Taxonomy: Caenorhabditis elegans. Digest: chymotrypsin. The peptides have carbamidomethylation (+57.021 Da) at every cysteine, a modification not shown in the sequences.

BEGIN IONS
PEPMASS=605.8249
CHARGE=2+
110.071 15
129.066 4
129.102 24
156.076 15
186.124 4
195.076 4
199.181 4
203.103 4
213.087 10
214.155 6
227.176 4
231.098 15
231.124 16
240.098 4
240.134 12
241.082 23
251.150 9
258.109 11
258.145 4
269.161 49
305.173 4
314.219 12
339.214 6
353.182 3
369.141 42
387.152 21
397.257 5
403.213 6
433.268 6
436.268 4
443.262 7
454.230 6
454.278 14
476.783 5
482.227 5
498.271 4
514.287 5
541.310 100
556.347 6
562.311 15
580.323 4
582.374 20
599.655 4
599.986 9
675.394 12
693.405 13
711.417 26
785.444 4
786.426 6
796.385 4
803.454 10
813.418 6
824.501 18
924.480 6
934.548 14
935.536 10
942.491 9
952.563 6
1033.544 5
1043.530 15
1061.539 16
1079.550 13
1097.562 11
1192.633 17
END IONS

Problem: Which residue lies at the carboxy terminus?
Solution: That is leucine or isoleucine (L/I).

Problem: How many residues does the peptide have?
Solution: The peptide has 10 residues.

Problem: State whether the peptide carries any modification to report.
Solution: No, nothing to report.

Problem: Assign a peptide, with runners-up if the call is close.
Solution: EEQIEKGKHL, probability 0.99

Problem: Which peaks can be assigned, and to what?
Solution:
541.31: y9++
269.16: y2
369.14: b3-H2O
711.42: y6
241.08: b2-H2O
387.15: b3
582.37: y5
824.50: y7
1061.54: b9-H2O
110.07: immonium H
231.10: a2
454.28: y4
934.55: y8-H2O
1079.55: b9
693.41: y6-H2O
314.22: int. KGK
240.13: int. EK-H2O
258.11: int. EQ
935.54: y8-NH3
251.15: y2-H2O
942.49: b8
443.26: int. EKGK
952.56: y8
924.48: b8-H2O
476.78: y8++
482.23: b4-H2O
397.26: y3
240.10: int. EQ-H2O
796.39: b7-H2O
436.27: y4-H2O
186.12: int. KG
258.15: int. EK